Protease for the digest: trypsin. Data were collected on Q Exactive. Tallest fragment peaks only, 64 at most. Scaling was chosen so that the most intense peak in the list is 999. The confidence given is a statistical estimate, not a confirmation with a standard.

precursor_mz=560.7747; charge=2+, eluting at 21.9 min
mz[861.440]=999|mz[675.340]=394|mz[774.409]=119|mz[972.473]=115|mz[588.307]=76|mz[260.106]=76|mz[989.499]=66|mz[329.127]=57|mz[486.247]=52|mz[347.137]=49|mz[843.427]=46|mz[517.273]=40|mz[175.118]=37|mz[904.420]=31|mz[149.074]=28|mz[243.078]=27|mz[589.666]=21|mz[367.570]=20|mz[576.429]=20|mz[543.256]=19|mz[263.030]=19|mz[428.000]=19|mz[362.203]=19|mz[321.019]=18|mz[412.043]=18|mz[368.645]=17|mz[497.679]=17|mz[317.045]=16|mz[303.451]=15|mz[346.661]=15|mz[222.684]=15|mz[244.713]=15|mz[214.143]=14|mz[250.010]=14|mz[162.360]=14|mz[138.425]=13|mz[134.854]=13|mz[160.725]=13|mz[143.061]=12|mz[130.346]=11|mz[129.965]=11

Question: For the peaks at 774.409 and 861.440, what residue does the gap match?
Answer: Spacing 87.031 -> serine (S), residue mass 87.032.

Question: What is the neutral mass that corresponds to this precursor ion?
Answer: Multiplying (m/z − 1.00728) by 2 gives a neutral mass of 1119.535 Da.

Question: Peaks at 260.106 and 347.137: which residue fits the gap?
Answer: The distance between the peaks is 87.031, which fits the residue mass of serine (S), 87.032.

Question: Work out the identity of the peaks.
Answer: 175.118 [y1] | 243.078 [b2-NH3] | 260.106 [b2] | 329.127 [b3-H2O] | 347.137 [b3] | 486.247 [y9-H2O^2] | 517.273 [y4] | 588.307 [y5] | 675.340 [y6] | 774.409 [y7] | 843.427 [y8-H2O] | 861.440 [y8] | 972.473 [y9-NH3] | 989.499 [y9]

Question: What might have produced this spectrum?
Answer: MQSVSAQVDR
Confidence in the match: almost certain, 99%